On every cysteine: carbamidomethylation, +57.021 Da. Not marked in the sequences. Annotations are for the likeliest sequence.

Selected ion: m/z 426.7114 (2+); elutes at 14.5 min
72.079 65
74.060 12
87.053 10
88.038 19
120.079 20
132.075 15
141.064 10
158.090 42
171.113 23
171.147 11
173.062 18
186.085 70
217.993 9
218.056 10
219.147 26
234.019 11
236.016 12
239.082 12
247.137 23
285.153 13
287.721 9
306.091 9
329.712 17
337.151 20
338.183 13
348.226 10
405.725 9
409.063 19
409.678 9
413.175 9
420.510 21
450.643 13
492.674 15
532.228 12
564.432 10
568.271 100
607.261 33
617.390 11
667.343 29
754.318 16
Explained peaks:
338.183,y_2 +YR
568.271,y_4 +TE
667.343,y_5 +V
186.085,b_2 +NA
285.153,b_3 +V
158.090,a_2
171.113,int AV
72.079,imm(V)
74.060,imm(T)
Peptide matches:
- NAVTEYR, 75%
Precursor neutral mass: 851.408 Da

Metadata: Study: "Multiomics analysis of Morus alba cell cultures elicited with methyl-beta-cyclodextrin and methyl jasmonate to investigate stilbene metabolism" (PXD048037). organism=Morus alba. The sample: material: suspension culture cells; extract: total protein, phenol extraction, tryptic digest. The proteins were cleaved with trypsin. Measured on 6550 iFunnel Q-TOF LC/MS (CID).